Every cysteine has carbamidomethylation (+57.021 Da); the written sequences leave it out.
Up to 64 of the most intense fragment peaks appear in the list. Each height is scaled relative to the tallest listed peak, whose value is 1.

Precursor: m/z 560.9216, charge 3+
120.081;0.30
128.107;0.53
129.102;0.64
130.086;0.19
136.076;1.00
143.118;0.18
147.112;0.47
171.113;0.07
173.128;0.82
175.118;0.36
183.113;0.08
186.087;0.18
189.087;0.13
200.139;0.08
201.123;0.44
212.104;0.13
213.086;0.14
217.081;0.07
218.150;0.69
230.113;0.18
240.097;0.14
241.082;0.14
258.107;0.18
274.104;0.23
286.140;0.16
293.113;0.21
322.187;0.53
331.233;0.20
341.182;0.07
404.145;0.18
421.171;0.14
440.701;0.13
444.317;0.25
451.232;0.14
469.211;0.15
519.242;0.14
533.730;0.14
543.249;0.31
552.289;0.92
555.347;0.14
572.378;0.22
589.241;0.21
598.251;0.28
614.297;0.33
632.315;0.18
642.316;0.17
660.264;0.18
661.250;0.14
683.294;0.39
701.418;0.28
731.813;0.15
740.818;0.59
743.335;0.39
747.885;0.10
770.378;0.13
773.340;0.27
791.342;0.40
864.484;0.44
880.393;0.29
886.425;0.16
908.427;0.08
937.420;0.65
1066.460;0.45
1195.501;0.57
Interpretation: VTDGIEEGHEYEFR [99%]
Modifications: none; Chemical formula: C73H105N19O27; Calculated mass: 1679.7427 Da; Error: +0.1 ppm; Share of listed intensity explained: 52%; Backbone bonds with an ion: 11 of 13; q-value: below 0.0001; Stretches of unproven order: D3-I5
Peak labels: 120.081: imm F, 136.076: imm Y, 143.118: int. GI-CO, 171.113: int. GI, 173.128: a2, 175.118: y1, 183.113: b2-H2O, 189.087: int. TD-CO, 201.123: b2, 217.081: int. TD, 274.104: int. TDG, 286.140: int. DGI, 293.113: int. EY, 322.187: y2, 440.701: y6++, 451.232: y3, 469.211: y7++, 533.730: y8++, 589.241: y9-H2O++, 598.251: y9++, 614.297: y4, 731.813: y12-H2O++, 740.818: y12++, 743.335: y5, 791.342: y13++, 880.393: y6, 937.420: y7, 1066.460: y8, 1195.501: y9
Apparently also in the isolation window: QEYEQLIAK (2+), giving 147.112: y1, 218.150: y2, 258.107: b2, 331.233: y3, 421.171: b3, 444.317: y4, 572.378: y5, 701.418: y6, 864.484: y7

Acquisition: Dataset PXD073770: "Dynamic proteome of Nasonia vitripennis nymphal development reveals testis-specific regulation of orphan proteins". The biological material was derived from Nasonia vitripennis. Proteolytic enzyme: trypsin. Run on Q Exactive HF.